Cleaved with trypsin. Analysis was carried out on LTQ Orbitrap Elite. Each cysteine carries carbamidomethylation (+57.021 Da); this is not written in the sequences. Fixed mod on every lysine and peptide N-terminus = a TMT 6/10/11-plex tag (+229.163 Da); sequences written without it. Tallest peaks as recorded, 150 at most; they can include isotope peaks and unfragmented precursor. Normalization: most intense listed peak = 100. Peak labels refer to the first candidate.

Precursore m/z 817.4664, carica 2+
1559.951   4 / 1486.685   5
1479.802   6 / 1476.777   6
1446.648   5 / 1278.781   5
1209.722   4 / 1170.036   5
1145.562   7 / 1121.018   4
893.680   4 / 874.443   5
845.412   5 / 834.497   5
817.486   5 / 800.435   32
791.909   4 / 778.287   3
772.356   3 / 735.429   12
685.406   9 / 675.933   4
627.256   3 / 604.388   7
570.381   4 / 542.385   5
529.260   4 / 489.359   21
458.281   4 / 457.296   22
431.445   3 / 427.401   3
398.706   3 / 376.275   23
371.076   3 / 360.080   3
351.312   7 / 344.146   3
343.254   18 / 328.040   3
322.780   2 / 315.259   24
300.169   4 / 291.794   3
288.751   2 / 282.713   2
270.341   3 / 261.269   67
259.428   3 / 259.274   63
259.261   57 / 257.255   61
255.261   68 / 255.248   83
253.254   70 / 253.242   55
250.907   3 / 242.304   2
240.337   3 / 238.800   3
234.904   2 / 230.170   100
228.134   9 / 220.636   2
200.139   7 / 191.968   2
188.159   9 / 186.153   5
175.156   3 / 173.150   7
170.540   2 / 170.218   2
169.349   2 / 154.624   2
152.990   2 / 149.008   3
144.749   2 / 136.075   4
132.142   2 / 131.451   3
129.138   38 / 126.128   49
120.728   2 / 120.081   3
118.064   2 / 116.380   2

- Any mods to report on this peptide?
  No.

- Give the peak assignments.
  - y1 +K, 376.275
- y2 +L, 489.359
- y3 +D, 604.388
- y4 +M, 735.429
- y5 +V, 834.497
- b1 +I, 343.254
- b2 +N, 457.296
- b3 +I, 570.381
- b4 +D, 685.406
- b5 +D, 800.435
- b8 +VMD, 1145.562
- a1, 315.259
- a3, 542.385
- whole tag, 230.170
- reporter, 126.128
- reporter, 129.138

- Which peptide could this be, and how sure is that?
  INIDDVMDLK - firm